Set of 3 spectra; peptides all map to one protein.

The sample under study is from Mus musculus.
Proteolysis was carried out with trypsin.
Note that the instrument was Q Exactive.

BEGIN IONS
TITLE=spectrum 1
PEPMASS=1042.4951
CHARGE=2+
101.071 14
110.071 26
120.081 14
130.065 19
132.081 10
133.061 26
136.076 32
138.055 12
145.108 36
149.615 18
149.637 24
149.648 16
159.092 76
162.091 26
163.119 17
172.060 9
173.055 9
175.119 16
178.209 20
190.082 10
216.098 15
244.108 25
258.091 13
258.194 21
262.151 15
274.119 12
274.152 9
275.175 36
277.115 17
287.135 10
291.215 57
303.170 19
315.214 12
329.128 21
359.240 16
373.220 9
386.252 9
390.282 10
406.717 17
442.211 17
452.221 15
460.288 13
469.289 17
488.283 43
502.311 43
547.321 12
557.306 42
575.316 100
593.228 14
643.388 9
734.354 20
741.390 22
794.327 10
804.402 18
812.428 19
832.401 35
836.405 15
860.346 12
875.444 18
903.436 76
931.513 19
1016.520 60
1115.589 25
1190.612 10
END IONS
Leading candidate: [iTRAQ4plex]-LTESPC[Carbamidomethyl]ALVASQYGWSGN
Est. probability: 0.99
Matched peaks: y1 at 133.061, y2 at 190.082, y3 at 277.115, b1 at 258.194, b2 at 359.240, b3 at 488.283, b4 at 575.316, b6 at 832.401, b7 at 903.436, b8 at 1016.520, b9 at 1115.589, y2-17 at 173.055, b4-18 at 557.306, a3 at 460.288, a4 at 547.321, a6 at 804.402, a7 at 875.444, int. SQ at 216.098, int. GW at 244.108, int. PC[Carbamidomethyl] at 258.091, int. WS at 274.119, int. ASQ at 287.135, int. PC[Carbamidomethyl]A at 329.128, int. PC[Carbamidomethyl]AL at 442.211, imm(Q) at 101.071, imm(Y) at 136.076, imm(W) at 159.092, whole tag at 145.108

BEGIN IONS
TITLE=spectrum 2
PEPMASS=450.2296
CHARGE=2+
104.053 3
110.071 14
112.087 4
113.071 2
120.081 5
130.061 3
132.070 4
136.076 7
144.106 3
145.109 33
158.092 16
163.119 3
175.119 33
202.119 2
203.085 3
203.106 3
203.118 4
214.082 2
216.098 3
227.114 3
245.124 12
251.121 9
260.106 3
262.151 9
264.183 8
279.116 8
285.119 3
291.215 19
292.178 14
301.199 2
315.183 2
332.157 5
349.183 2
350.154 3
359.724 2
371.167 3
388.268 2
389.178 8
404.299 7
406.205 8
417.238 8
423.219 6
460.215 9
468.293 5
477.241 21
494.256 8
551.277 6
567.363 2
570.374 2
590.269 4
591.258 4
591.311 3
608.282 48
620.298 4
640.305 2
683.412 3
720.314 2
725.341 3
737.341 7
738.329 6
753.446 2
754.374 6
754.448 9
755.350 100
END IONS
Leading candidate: [iTRAQ4plex]-FMAGSSR
Est. probability: 0.99
Matched peaks: y1 at 175.119, y2 at 262.151, y3 at 349.183, y4 at 406.205, y5 at 477.241, y6 at 608.282, b1 at 292.178, b2 at 423.219, b3 at 494.256, b4 at 551.277, b6 at 725.341, y1-17 at 158.092, y2-17 at 245.124, y3-17 at 332.157, y4-17 at 389.178, y5-17 at 460.215, y6-18 at 590.269, y6-17 at 591.258, b5-18 at 620.298, a1 at 264.183, int. MA at 203.085, int. AGS at 216.098, int. MAG at 260.106, imm(M) at 104.053, imm(R-17) at 112.087, imm(F) at 120.081, whole tag at 145.109

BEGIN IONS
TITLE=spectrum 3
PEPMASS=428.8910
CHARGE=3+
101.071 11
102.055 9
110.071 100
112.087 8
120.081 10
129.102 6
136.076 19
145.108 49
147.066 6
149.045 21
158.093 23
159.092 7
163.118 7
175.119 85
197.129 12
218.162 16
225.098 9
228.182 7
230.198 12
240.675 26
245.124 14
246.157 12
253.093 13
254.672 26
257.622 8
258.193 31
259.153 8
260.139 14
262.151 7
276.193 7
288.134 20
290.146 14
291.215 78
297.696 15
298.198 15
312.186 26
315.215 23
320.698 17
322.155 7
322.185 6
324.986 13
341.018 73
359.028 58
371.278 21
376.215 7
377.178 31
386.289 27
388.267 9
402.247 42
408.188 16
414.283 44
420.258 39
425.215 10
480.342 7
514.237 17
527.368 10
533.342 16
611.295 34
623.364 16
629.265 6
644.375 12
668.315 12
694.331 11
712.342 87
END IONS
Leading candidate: [iTRAQ4plex]-LGVIEDHSN[Deamidated]R
Est. probability: 0.99
Matched peaks: y1 at 175.119, y2 at 290.146, y3 at 377.178, y4 at 514.237, y4^2 at 257.622, y5 at 629.265, b1 at 258.193, b2 at 315.215, b3 at 414.283, b4 at 527.368, y1-17 at 158.093, a1 at 230.198, a3 at 386.289, imm(E) at 102.055, imm(H) at 110.071, imm(R-17) at 112.087, whole tag at 145.108

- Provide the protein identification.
  Endoplasmin (Hsp90b1, P08113).

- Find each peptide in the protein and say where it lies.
  LGVIEDHSNR (494-503), FMAGSSR (540-546), LTESPCALVASQYGWSGN (640-657).

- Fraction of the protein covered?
  Coverage 4% (35/802 residues).